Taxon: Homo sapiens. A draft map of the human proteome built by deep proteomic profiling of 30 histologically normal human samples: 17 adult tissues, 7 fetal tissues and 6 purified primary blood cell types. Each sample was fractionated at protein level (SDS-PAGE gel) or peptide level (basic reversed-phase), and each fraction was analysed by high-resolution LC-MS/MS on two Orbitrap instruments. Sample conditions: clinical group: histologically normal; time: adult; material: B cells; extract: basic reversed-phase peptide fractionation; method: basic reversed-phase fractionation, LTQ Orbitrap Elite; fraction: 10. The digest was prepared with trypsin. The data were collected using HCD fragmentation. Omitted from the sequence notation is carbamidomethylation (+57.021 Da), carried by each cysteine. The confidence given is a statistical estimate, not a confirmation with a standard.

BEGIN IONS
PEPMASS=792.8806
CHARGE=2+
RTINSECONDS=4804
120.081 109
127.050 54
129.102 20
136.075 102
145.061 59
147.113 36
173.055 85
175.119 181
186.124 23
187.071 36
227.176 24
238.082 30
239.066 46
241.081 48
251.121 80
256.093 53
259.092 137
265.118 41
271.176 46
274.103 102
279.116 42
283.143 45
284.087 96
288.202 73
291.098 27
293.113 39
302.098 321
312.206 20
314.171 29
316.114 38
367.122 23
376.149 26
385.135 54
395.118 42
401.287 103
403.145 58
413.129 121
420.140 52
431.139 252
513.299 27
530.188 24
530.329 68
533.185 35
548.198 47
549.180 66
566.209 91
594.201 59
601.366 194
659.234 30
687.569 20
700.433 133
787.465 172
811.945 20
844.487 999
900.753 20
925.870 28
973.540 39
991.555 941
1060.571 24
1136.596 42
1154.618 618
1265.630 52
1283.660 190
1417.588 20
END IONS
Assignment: N(deam)GEEYFGSVAEIIR
Assignment confidence: high
PTMs: deamidation on N1 | Molecular formula: C70H105N17O25 | Theoretical neutral mass: 1583.7468 Da | Mass error: -0.1 ppm | Bonds covered: 12 of 13 | Protein: B-cell linker protein (BLNK, Q8WV28) | Organism: Homo sapiens | Order not shown by the fragments: N1-G2
Annotation: 120.081 immonium F; 136.075 immonium Y; 145.061 a2+; 173.055 b2+; 175.119 y1+; 187.071 internal GE; 227.176 internal II; 241.081 internal EE-H2O; 259.092 internal EE; 265.118 internal EY-CO; 271.176 y2-NH3+; 274.103 a3+; 284.087 b3-H2O+; 288.202 y2+; 293.113 internal EY; 302.098 b3+; 314.171 internal AEI; 316.114 internal GEE; 401.287 y3+; 403.145 a4+; 413.129 b4-H2O+; 431.139 b4+; 513.299 y4-NH3+; 530.329 y4+; 566.209 a5+; 594.201 b5+; 601.366 y5+; 700.433 y6+; 787.465 y7+; 844.487 y8+; 973.540 y9-H2O+; 991.555 y9+; 1154.618 y10+; 1283.660 y11+